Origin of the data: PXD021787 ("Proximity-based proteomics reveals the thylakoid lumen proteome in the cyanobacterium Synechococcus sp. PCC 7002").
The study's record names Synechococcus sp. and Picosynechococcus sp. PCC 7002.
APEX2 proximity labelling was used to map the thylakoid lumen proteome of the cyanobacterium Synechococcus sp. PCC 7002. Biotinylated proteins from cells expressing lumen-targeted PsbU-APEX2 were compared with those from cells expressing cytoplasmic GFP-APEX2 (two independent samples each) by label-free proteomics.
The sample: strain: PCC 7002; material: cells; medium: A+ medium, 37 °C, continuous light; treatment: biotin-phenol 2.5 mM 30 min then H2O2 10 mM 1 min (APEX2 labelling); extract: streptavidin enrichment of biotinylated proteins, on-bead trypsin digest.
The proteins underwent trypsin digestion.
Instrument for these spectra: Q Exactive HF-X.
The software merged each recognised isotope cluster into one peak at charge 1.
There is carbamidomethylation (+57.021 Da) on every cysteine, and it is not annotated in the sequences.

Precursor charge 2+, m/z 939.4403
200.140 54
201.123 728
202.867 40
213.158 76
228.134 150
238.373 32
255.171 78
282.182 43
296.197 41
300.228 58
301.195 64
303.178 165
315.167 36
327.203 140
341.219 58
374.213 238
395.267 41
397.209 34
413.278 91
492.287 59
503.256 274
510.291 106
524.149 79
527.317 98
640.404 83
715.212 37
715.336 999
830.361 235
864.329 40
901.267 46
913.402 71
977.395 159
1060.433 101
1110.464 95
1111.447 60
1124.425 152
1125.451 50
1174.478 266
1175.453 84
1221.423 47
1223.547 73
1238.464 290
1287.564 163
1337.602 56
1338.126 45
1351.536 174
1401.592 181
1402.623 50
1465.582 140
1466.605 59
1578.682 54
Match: SIVLNLNM[Oxidation]M[Oxidation]DPDEAQR
ID confidence: confident
Mods: oxidation on M8 and oxidation on M9 | Theoretical neutral mass: 1876.8659 Da | Precursor error: +0.1 ppm | Intensity explained: 82% | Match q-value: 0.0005 | Source protein: Cell division protein SepF (sepF, B1XQL0) | Measured neutral mass: 1876.866 Da | Residues whose order the peaks leave open: S1-I2, P11-D12, Q15-R16
Annotation:
ion	m/z
y2+	303.178
y3+	374.213
y4+	503.256
y6+	715.336
y7+	830.361
y8+	977.395
y9+	1124.425
y10+	1238.464
y11+	1351.536
y12+	1465.582
y13+	1578.682
b2+	201.123
b4+	413.278
b5+	527.317
b6+	640.404
y8-CH4SO+	913.402
y9-CH4SO+	1060.433
y10-CH4SO+	1174.478
y11-CH4SO+	1287.564
y12-CH4SO+	1401.592
b3-H2O+	282.182
b4-H2O+	395.267
b5-NH3+	510.291
internal LN-CO	200.140
internal IV	213.158
internal LN	228.134
internal VLN	327.203
internal LNL	341.219
internal NM[Oxidation]M[Oxidation]D	524.149